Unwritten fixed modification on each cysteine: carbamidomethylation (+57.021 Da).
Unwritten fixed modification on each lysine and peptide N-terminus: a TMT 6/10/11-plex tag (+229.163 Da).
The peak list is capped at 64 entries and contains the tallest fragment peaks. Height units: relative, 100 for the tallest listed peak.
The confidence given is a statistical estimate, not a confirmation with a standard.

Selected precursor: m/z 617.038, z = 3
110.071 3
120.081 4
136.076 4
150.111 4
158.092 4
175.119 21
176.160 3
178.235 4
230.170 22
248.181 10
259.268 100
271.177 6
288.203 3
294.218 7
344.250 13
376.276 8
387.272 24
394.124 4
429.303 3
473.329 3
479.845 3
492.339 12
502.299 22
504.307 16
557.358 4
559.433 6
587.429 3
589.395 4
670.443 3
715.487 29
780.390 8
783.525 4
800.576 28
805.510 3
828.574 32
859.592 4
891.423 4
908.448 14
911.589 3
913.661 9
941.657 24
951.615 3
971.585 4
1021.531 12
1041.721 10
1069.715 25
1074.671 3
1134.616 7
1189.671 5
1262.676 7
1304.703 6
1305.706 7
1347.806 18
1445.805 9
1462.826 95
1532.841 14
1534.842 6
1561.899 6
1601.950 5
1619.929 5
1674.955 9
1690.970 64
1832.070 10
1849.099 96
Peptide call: KQLLQYDDVLR (prob. 99%)
Molecular formula: C78[13C]8H143N19[15N]2O23
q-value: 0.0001
Protein: Protein translocase subunit SecA (secA, P28366)
Location: 594-604
Taxon: Bacillus subtilis
Identified fragments:
- 175.119: y1
- 288.203: y2
- 387.272: y3
- 502.299: y4
- 780.390: y6
- 908.448: y7
- 1021.531: y8
- 1134.616: y9
- 1262.676: y10
- 587.429: b1
- 294.218: b1^2
- 715.487: b2
- 828.574: b3
- 941.657: b4
- 1069.715: b5
- 1347.806: b7
- 1462.826: b8
- 1561.899: b9
- 158.092: y1-NH3
- 271.177: y2-NH3
- 891.423: y7-NH3
- 1445.805: b8-NH3
- 559.433: a1
- 800.576: a3
- 913.661: a4
- 1041.721: a5
- 1849.099: p
- 394.124: int YDD
- 136.076: imm Y
- 230.170: whole tag

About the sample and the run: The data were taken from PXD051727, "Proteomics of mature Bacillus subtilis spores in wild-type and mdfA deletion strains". The sample derives from Bacillus subtilis PY79. Cleaved with trypsin. Recorded on Orbitrap Fusion.